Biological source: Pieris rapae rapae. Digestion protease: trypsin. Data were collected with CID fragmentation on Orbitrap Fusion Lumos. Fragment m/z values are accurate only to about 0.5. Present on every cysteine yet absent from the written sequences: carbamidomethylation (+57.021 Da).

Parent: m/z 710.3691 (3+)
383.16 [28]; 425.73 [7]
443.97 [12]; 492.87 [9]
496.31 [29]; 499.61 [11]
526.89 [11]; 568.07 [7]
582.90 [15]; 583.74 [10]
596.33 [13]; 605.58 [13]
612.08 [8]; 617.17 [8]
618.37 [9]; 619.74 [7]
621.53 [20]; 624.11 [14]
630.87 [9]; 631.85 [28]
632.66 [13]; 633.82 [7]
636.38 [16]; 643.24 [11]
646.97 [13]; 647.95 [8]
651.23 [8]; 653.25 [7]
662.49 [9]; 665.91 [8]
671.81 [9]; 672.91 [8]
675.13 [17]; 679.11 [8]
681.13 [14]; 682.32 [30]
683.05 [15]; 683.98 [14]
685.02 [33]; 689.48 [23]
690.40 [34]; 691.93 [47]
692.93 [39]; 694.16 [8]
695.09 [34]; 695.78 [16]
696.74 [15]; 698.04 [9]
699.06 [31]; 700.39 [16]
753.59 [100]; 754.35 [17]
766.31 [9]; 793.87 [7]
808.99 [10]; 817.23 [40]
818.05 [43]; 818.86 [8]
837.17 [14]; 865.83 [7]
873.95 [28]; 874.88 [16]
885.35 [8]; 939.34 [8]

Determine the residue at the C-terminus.
Arginine (R).

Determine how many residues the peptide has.
Length: 20 residues.

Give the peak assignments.
y11(2+): 631.85
y12(2+) +T: 682.32
y14(2+) +AA: 753.59
y15(2+) +Q: 817.23
y16(2+) +L: 873.95
b4: 383.16
b5 +L: 496.31
b8 +QAA: 766.31
b12(2+) or a6: 596.33

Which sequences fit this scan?
(pyro)-QSALLQAATPINPSDDVIHR
Est. probability: 99%

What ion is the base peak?
The ion at m/z 753.59 is y14(2+), corresponding to the last 14 residues (AATPINPSDDVIHR), charge 2+.

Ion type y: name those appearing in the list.
y11, y12, y14, y15 and y16.

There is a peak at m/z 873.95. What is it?
The signal at m/z 873.95 corresponds to y16(2+), namely the last 16 residues (LQAATPINPSDDVIHR), charge 2+.

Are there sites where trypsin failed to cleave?
No.